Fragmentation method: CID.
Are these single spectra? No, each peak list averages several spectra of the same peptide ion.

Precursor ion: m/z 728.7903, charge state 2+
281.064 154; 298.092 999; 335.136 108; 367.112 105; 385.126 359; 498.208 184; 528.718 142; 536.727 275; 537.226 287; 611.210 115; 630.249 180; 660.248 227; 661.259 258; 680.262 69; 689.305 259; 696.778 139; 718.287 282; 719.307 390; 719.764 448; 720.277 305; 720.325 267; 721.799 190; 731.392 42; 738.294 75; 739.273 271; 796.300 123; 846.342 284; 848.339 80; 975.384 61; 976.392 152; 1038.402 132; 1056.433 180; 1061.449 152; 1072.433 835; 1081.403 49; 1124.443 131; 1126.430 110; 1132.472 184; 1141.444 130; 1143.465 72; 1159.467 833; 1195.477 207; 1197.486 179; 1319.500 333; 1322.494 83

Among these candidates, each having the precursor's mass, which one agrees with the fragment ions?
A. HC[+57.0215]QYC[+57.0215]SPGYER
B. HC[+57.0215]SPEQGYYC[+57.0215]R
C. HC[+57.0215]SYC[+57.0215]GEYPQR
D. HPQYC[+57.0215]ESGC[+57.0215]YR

The peptide is HC[+57.0215]SPEQGYYC[+57.0215]R (B).

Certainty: secure
Peak annotations: 298.092 = b2, 335.136 = y2, 367.112 = b3-18, 385.126 = b3, 498.208 = y3, 536.727 = y8^2, 537.226 = y8^2 isotope, 611.210 = b5, 660.248 = y10^2, 661.259 = y4, 718.287 = y5, 719.764 = prec-18^2, 720.277 = prec-17^2, 738.294 = internal-PEQGYY, 739.273 = b6, 796.300 = b7, 846.342 = y6, 975.384 = y7, 1072.433 = y8, 1141.444 = y9-18, 1159.467 = y9, 1319.500 = y10